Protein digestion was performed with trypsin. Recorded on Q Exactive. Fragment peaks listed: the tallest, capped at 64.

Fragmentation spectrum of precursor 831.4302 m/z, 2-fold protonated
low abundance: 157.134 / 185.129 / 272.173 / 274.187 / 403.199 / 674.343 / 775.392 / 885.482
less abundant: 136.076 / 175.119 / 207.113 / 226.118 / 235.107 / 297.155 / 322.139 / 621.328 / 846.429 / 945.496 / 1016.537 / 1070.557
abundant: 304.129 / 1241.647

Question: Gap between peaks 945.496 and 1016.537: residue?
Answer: The gap comes to 71.041. The residue that fits is alanine (A), residue mass 71.037.

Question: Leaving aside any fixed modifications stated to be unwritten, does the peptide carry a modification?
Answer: None to report.

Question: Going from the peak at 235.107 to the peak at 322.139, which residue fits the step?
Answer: It works out to 87.032, which fits serine (S) (residue mass 87.032).

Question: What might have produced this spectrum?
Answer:
1. SFSVPQAVATGEAIER (confidence 99%)

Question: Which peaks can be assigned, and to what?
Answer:
- 157.134: int. AI-CO
- 175.119: y1
- 185.129: int. AI
- 207.113: a2
- 226.118: int. PQ
- 235.107: b2
- 297.155: int. PQA
- 304.129: b3-H2O
- 322.139: b3
- 403.199: b4-H2O
- 621.328: y12^2
- 674.343: y6
- 775.392: y7
- 846.429: y8
- 945.496: y9
- 1016.537: y10
- 1241.647: y12